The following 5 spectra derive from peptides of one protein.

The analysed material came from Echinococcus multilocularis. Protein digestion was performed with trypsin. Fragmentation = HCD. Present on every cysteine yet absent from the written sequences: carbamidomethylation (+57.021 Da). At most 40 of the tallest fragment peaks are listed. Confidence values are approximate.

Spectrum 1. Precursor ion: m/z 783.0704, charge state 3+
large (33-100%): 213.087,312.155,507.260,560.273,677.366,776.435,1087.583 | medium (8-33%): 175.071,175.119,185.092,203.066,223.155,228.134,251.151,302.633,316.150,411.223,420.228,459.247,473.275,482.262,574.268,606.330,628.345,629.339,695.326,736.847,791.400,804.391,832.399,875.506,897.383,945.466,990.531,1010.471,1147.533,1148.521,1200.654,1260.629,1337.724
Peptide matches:
1. SDINCVAHLHLPDVVAVSCIK: 0.99
Peak labels: a2+ at 175.071, PD-CO internal at 185.092, b2+ at 203.066, PD internal at 213.087, HL-CO internal at 223.155, IN internal at 228.134, HL internal at 251.151, PDV internal at 312.155, b3+ at 316.150, PDVV internal at 411.223, y3+ at 420.228, AHLH internal at 459.247, PDVVA internal at 482.262, y4+ at 507.260, b10++ at 574.268, y5+ at 606.330, y6+ at 677.366, b13++ at 736.847, y7+ at 776.435, y8+ at 875.506, b8+ at 897.383, y9+ at 990.531, b9+ at 1010.471, y10+ at 1087.583, b10+ at 1147.533, y11+ at 1200.654, b11+ at 1260.629, y12+ at 1337.724

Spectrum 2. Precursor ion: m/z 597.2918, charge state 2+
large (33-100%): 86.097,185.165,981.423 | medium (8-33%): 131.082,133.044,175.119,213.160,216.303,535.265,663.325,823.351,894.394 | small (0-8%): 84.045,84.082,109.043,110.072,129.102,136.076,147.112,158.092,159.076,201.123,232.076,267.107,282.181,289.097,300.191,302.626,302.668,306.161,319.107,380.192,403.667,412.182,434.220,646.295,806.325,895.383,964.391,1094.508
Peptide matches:
1. VISACQTQMR: 0.99
Peak labels: imm Q-NH3 at 84.045, imm L/I at 86.097, SA-CO internal at 131.082, imm C(cam) at 133.044, y1-NH3+ at 158.092, SA internal at 159.076, y1+ at 175.119, a2+ at 185.165, IS internal at 201.123, b2+ at 213.160, AC internal at 232.076, b3-H2O+ at 282.181, CQ internal at 289.097, b3+ at 300.191, y2+ at 306.161, SAC internal at 319.107, y6-NH3++ at 403.667, y6++ at 412.182, y3+ at 434.220, y4+ at 535.265, y5-NH3+ at 646.295, y5+ at 663.325, y6-NH3+ at 806.325, y6+ at 823.351, y7+ at 894.394, y8-NH3+ at 964.391, y8+ at 981.423, y9+ at 1094.508

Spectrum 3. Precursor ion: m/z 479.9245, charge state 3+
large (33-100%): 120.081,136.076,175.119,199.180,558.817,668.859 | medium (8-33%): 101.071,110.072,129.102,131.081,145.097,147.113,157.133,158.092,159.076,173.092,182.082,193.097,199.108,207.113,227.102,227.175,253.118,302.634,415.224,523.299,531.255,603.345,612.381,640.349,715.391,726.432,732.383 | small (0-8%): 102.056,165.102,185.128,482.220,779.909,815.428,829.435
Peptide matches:
1. TGYAYRNPNLLR: 0.99
Peak labels: a2+ at 131.081, imm Y at 136.076, y1-NH3+ at 158.092, b2+ at 159.076, y1+ at 175.119, LL-CO internal at 199.180, LL internal at 227.175, y8++ at 523.299, y9++ at 558.817, y5+ at 612.381, y10++ at 640.349, y11++ at 668.859, y6+ at 726.432

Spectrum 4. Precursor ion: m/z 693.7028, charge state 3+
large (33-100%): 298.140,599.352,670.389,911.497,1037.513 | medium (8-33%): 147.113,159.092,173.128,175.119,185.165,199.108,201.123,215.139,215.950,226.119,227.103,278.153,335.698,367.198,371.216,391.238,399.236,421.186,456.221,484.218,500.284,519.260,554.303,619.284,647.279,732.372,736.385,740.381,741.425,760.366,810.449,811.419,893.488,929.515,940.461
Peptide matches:
1. NKGVTVAASTIPEAWYLMK: 0.99
Peak labels: y1+ at 147.113, imm W at 159.092, VT-CO internal at 173.128, PE-CO internal at 199.108, VT internal at 201.123, TI internal at 215.139, b2-NH3+ at 226.119, PE internal at 227.103, y2+ at 278.153, PEA internal at 298.140, b7++ at 335.698, b8++ at 371.216, y3+ at 391.238, b4+ at 399.236, AWY internal at 421.186, PEAW internal at 484.218, b5+ at 500.284, y8++ at 519.260, y4+ at 554.303, b6+ at 599.352, PEAWY internal at 647.279, b7+ at 670.389, y13-NH3++ at 732.372, y5+ at 740.381, b8+ at 741.425, PEAWYL internal at 760.366, b9-H2O+ at 810.449, y6+ at 811.419, b10-H2O+ at 911.497, b10+ at 929.515, y7+ at 940.461, y8+ at 1037.513

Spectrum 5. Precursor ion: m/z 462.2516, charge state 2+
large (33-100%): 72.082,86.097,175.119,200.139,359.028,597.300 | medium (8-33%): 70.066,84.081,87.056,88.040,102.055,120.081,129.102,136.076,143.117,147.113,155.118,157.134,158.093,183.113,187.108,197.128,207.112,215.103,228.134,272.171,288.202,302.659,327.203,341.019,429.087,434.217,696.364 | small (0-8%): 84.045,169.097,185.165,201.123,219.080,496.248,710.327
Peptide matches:
1. NLVTYSAR: 0.99
Peak labels: imm V at 72.082, imm L/I at 86.097, a1+ at 87.056, imm Y at 136.076, y1-NH3+ at 158.093, y1+ at 175.119, VT-H2O internal at 183.113, a2+ at 200.139, VT internal at 201.123, b2+ at 228.134, b3+ at 327.203, y4+ at 496.248, y5+ at 597.300, y6+ at 696.364

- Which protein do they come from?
  Alpha adducin (EmuJ_000104300, A0A087VY88).

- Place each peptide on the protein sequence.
  SDINCVAHLHLPDVVAVSCIK (179-199), NKGVTVAASTIPEAWYLMK (248-266), VISACQTQMR (268-277), TGYAYRNPNLLR (382-393), NLVTYSAR (580-587).

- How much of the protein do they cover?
  70/635 residues (11%).